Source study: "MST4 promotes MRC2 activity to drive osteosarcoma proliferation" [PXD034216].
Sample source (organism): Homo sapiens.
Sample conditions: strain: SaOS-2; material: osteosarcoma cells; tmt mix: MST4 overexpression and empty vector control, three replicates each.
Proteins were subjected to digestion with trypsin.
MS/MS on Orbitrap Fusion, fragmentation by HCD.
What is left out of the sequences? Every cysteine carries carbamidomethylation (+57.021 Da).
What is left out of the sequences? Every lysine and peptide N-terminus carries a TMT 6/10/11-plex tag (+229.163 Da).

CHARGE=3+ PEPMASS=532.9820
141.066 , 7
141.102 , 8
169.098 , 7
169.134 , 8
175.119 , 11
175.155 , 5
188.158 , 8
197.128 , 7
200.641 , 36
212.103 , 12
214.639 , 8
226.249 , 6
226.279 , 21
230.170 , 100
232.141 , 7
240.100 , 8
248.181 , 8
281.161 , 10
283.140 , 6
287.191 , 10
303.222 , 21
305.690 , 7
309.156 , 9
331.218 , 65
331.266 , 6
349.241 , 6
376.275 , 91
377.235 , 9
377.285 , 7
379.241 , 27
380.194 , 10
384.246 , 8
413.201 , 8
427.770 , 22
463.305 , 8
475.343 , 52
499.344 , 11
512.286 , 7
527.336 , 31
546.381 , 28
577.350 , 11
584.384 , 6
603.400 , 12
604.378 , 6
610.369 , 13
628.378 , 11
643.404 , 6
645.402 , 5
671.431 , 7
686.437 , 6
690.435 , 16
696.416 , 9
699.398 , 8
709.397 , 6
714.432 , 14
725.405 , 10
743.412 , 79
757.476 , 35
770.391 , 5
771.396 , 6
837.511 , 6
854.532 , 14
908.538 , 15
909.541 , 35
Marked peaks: y1 +K at 376.275; y2 +V at 475.343; y3 +A at 546.381; y4 +G at 603.400; y5 +T(-18.01) at 686.437; y6 +A at 757.476; y6^2 at 379.241; y7 +P at 854.532; y7^2 at 427.770; b1 +T at 331.218; b3 +PV at 527.336; b5 +TD at 743.412; b4-H2O at 610.369; b5-H2O at 725.405; a1 at 303.222; a3 at 499.344; int. T(-18.01)G at 141.066; int. PA-CO at 141.102; int. PA at 169.098; int. PV-CO at 169.134; int. PV at 197.128; int. AT(-18.01)G at 212.103; int. AT(-18.01)GA at 283.140; int. PAT(-18.01)G at 309.156; int. PAT(-18.01)GA at 380.194; int. PVTD at 413.201; cleaved tag at 230.170
Leading candidate: TPVTDPAT(-18.01)GAVK (probable)
PTMs: dehydration on T8
Precursor mass error: -2.9 ppm
Cleavages seen: 9 of 11
Species: Homo sapiens
Residues the ladder does not order: P2-V3, T4-D5